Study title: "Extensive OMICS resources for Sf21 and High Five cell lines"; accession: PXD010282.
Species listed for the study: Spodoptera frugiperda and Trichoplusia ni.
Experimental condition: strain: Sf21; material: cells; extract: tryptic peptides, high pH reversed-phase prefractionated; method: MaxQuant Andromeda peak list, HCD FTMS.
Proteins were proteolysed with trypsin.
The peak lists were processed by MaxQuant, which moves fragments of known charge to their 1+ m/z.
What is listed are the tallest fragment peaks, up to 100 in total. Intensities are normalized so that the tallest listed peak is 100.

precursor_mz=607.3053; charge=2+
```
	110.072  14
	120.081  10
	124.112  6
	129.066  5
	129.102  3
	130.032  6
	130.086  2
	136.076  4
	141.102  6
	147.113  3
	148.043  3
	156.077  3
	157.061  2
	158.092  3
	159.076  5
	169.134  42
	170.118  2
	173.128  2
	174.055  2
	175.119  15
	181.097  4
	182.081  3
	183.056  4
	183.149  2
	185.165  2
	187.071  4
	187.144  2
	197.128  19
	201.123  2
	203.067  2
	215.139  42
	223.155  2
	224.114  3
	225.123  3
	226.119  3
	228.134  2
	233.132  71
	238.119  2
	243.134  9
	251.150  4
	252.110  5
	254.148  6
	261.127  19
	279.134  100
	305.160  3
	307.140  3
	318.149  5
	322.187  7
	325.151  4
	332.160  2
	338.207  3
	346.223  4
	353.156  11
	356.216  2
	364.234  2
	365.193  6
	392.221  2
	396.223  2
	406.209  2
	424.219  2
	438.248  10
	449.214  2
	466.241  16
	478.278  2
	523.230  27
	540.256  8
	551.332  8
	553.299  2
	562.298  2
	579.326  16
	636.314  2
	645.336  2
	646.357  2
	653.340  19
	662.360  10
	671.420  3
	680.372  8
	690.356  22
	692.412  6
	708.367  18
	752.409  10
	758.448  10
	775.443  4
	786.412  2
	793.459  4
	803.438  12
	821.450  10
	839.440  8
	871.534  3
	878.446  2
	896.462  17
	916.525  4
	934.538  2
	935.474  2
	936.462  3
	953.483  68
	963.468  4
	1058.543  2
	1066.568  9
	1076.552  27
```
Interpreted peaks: {"y1 +R": 175.12, "y2 +F": 322.19, "y3 +W(diox)": 540.26, "y4 +L": 653.34, "y5 +V": 752.41, "y6 +S": 839.44, "y7 +G": 896.46, "y8 +G": 953.48, "y9 +L": 1066.57, "b2 +M(ox)L": 261.13, "b3 +G": 318.15, "y1-NH3": 158.09, "y2-NH3": 305.16, "y3-NH3": 523.23, "y4-NH3": 636.31, "y7-H2O": 878.45, "y8-H2O": 935.47, "y8-NH3": 936.46, "b2-CH4SO": 197.13, "b3-CH4SO": 254.15, "a2": 233.13, "internal-LGG": 228.13, "imm(F)": 120.08}
Peptide: M(ox)LGGSVLW(diox)FR
Estimated probability: 90%
Could also be: n/a
Formula: C55H84N14O15S
Mass error: -0.1 ppm
Backbone bonds with an ion: 9 of 9
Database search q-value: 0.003
Measured neutral mass: 1212.596 Da